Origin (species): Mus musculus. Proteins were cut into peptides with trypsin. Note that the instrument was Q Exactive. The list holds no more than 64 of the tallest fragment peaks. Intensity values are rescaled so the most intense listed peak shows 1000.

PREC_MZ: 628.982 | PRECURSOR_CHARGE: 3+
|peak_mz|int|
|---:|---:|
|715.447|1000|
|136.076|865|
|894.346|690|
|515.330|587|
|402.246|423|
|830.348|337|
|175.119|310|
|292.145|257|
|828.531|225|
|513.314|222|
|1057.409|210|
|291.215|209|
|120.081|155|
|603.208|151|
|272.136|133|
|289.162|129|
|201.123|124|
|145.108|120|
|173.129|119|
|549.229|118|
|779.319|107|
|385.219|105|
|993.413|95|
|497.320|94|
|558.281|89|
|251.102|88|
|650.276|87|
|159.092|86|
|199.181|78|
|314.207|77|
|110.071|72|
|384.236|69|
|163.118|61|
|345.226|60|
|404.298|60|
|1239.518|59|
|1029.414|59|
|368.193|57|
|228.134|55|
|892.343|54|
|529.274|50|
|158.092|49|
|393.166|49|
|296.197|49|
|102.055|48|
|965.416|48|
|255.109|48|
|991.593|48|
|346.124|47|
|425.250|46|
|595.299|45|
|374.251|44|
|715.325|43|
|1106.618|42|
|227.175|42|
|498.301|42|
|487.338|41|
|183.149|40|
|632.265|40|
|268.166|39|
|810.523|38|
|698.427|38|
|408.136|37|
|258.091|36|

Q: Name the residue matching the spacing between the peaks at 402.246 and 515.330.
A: Gap: 113.084 | Match: leucine or isoleucine (L/I) | Residue mass: 113.084

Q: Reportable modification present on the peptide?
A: Yes, the following: an iTRAQ 4-plex tag on the N-terminus, oxidation on M1 and carbamidomethylation on C3.

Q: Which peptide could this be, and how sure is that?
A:
  (+144.10)-M(+15.99)PC(+57.02)TEDYLSLILNR | 0.99

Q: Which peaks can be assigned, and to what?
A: imm. E 102.055; imm. Y 136.076; cleaved tag 145.108; y1-NH3 158.092; internal-LS-CO 173.129; y1 175.119; internal-LI-CO 199.181; internal-LS 201.123; internal-LI 227.175; internal-LN 228.134; internal-PC(+57.02) 258.091; y2-NH3 272.136; y2 289.162; b1 292.145; internal-LSL-H2O 296.197; internal-LSL 314.207; internal-TED 346.124; y3-H2O 384.236; y3-NH3 385.219; y3 402.246; y4-H2O 497.320; y4-NH3 498.301; y4 515.330; b3 549.229; internal-PC(+57.02)TED 603.208; b4-H2O 632.265; b4 650.276; b5-CH4SO 715.325; y6 715.447; b5 779.319; y7-H2O 810.523; y7 828.531; b6-CH4SO 830.348; b6 894.346; y8 991.593; b7-CH4SO 993.413; a7 1029.414; b7 1057.409; y9 1106.618; b9-H2O 1239.518

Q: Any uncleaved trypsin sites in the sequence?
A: Zero missed sites.